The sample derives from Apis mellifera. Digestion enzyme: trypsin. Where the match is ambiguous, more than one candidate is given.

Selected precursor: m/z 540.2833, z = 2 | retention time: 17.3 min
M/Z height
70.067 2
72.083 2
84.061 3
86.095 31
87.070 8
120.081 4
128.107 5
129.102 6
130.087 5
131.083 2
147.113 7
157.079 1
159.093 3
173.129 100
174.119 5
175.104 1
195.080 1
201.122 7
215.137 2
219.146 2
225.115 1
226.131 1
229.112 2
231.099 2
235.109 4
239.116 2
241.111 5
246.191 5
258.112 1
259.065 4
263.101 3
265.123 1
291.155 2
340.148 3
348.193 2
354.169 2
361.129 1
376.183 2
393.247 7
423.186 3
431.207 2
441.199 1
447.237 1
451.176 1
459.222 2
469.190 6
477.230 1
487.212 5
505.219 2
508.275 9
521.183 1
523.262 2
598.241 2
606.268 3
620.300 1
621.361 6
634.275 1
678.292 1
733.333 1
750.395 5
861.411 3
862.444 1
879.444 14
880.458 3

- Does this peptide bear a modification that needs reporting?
  No, nothing to report.

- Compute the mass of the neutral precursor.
  It is 1078.552 Da, since (m/z − 1.00728) × 2 gives that value.

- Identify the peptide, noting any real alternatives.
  {"SIEELDFVK": "99%"}

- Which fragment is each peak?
  imm. V	72.083
imm. L/I	86.095
imm. F	120.081
y1-H2O	129.102
y1-NH3	130.087
y1	147.113
a2	173.129
b2	201.122
internal DF-CO	235.109
internal DF	263.101
internal LDF	376.183
y3	393.247
b4-H2O	441.199
y4	508.275
y5	621.361
y6	750.395
y7	879.444
y7 isotope	880.458

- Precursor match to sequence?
  Computed m/z 540.2846, giving -2.4 ppm error.

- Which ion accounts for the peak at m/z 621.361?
  m/z 621.361: y5, the last 5 residues (LDFVK), charge 1+.

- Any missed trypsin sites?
  Missed cleavages: none.

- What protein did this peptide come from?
  Venom acid phosphatase Acph-1 (Q5BLY5), residues 368 to 376; it is shared, with other genes numbering 1.